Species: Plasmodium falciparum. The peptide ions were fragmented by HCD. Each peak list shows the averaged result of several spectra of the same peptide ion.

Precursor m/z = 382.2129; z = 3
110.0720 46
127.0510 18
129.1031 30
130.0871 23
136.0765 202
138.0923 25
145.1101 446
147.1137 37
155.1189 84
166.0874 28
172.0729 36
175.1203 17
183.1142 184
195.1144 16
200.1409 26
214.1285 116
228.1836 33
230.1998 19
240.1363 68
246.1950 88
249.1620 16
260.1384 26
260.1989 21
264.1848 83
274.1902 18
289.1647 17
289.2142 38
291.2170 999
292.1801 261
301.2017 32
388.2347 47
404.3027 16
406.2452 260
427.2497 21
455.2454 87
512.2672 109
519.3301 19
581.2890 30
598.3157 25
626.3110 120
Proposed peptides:
#1 (itraq4)-FYGNLDK(itraq4) 0.99
Calculated monoisotopic mass: 1143.6168 Da
Order taken from the database: none
Matched peaks: 136.0765 -> immonium Y | 145.1101 -> cleaved tag | 172.0729 -> GN internal | 195.1144 -> y(2)-NH3²⁺ | 264.1848 -> a(1) | 274.1902 -> y(1)-NH3 | 291.2170 -> y(1) | 292.1801 -> b(1) | 388.2347 -> y(2)-H2O | 406.2452 -> y(2) | 427.2497 -> a(2) | 455.2454 -> b(2) | 512.2672 -> b(3) | 519.3301 -> y(3) | 598.3157 -> a(4) | 626.3110 -> b(4)